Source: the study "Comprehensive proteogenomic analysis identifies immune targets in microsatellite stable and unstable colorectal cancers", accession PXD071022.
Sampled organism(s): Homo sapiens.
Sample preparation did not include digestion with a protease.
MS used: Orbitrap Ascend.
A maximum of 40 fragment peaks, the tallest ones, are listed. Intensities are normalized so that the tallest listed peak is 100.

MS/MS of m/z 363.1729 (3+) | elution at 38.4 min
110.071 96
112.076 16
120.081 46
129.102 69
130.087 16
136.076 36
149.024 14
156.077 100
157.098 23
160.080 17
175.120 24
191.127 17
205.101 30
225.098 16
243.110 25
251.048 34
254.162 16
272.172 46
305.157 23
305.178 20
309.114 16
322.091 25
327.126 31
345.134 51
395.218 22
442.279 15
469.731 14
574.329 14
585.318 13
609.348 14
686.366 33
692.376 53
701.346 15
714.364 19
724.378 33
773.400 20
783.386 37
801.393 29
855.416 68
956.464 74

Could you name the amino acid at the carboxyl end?
H, that is, histidine.

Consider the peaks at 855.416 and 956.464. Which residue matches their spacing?
Observed 101.048, residue mass 101.048, matched to threonine (T).

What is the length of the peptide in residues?
It has 9 residues.

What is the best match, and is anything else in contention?
1. MTMDRPLSH (very strong, 99%)

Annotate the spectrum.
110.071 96 immonium H
112.076 16 ?
120.081 46 ?
129.102 69 ?
130.087 16 ?
136.076 36 ?
149.024 14 ?
156.077 100 y1
157.098 23 ?
160.080 17 ?
175.120 24 ?
191.127 17 ?
205.101 30 a2
225.098 16 y2-H2O
243.110 25 y2
251.048 34 ?
254.162 16 ?
272.172 46 ?
305.157 23 ?
305.178 20 y5^2+
309.114 16 ?
322.091 25 ?
327.126 31 ?
345.134 51 ?
395.218 22 ?
442.279 15 ?
469.731 14 y8-H2O^2+
574.329 14 ?
585.318 13 ?
609.348 14 y5
686.366 33 ?
692.376 53 ?
701.346 15 ?
714.364 19 ?
724.378 33 y6
773.400 20 ?
783.386 37 ?
801.393 29 ?
855.416 68 y7
956.464 74 y8